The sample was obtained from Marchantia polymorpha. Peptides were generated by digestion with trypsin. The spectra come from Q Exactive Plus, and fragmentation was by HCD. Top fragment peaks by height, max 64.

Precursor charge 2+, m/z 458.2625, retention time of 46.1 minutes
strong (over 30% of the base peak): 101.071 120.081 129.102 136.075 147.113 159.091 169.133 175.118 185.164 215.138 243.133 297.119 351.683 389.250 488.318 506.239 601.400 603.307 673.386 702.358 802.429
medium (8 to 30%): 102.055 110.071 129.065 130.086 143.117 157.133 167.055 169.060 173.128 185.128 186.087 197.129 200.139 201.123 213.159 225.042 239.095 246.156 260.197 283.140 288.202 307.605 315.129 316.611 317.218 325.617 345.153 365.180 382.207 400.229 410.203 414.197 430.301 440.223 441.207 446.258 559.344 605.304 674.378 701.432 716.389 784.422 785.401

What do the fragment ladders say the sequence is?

For precursor m/z 458.2625 and charge 2+: neutral mass 914.510 Da.

y ions, from the C-terminus, starting at water plus a proton (19.018):
y1 147.113: +128.095 = K
y2 260.197: +113.084 = L/I
y3 317.218: +57.021 = G
y4 446.258: +129.040 = E
y5 559.344: +113.086 = L/I
y6 673.386: +114.042 = N
y7 802.429: +129.043 = E
Whole peptide (MH+) minus the last y ion: 113.09 = L/I

For the matched peptide, IENIEGLK, the calculated mass is 914.507 Da. Note that the steps do not separate L from I.

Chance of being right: 99%
Assigned peaks: 802.43 y7, 673.39 y6, 215.14 a2, 129.10 y1-H2O, 147.11 y1, 243.13 b2, 317.22 y3, 130.09 y1-NH3, 102.06 E immonium, 446.26 y4, 559.34 y5, 260.20 y2, 785.40 y7-NH3, 414.20 internal NIEG, 784.42 y7-H2O